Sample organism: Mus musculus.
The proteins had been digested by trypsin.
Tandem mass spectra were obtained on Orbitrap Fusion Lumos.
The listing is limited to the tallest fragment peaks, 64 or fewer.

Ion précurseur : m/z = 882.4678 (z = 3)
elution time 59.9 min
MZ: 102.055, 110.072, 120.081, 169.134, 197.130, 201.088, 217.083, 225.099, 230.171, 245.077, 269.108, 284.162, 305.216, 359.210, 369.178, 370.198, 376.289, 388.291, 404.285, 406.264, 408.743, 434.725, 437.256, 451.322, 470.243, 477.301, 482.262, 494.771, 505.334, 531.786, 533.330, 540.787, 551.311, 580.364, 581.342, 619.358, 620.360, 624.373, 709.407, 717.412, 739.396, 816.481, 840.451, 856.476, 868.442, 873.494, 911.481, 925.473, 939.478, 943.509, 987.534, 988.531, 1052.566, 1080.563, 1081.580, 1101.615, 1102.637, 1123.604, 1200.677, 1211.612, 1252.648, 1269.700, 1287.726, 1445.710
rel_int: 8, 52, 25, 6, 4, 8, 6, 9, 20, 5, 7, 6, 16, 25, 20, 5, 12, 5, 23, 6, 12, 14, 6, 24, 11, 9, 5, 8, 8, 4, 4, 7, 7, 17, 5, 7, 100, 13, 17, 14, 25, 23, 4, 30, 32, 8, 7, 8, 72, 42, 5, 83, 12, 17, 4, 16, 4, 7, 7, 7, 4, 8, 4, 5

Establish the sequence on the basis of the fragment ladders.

Taking the precursor at m/z 882.4678 with its charge of 3+, we get a neutral mass of 2644.382 Da.

y ions, from the C-terminus, starting at water plus a proton (19.018):
y1 451.322: +432.304 = K(+304.21)
y2 580.364: +129.042 = E
y3 709.407: +129.043 = E
y4 856.476: +147.069 = F
y5 943.509: +87.033 = S
y6 1080.563: +137.054 = H
y7 1211.612: +131.049 = M
y9 1445.710: +234.098 = a gap, perhaps A + Y, or F + S, or H + P
Step from the final y ion to the whole peptide (MH+): 1199.68 = an unassigned stretch

b ladder, starting at 1.007 for a proton, read from the N-terminus:
b1 404.285: +403.278 = V with the terminal +304.21
b2 505.334: +101.049 = T
b3 620.360: +115.026 = D
b4 717.412: +97.052 = P
b5 816.481: +99.069 = V
b7 988.531: +172.050 = a gap, perhaps D + G
b8 1101.615: +113.084 = L/I
b9 1200.677: +99.062 = V
b10 1287.726: +87.049 = S

b 1287.726 plus y 1211.612 differs from the neutral mass plus two protons by 147.06 = F

These steps get as far as (+304.21)-VTDPV[gap 172.050]LVSFMHSFEEK(+304.21), leaving the gaps open. Each L may be isoleucine.

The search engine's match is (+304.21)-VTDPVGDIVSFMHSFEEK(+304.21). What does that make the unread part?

172.050: GD, 172.048 by calculation
The whole peptide comes to 2644.370 Da, against 2644.382 measured.

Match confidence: near certain
Peak identities: 102.055 is E immonium; 110.072 is H immonium; 120.081 is F immonium; 169.134 is internal-PV-CO; 197.130 is internal-PV; 217.083 is internal-TD; 225.099 is internal-HS; 269.108 is internal-MH; 305.216 is intact tag; 369.178 is internal-DPVG; 376.289 is a1; 404.285 is b1; 451.322 is y1; 482.262 is internal-PVGDI; 505.334 is b2; 531.786 is y6-H2O^2+; 540.787 is y6^2+; 580.364 is y2; 620.360 is b3; 709.407 is y3; 717.412 is b4; 816.481 is b5; 856.476 is y4; 943.509 is y5; 988.531 is b7; 1080.563 is y6; 1101.615 is b8; 1200.677 is b9; 1211.612 is y7; 1269.700 is b10-H2O; 1287.726 is b10; 1445.710 is y9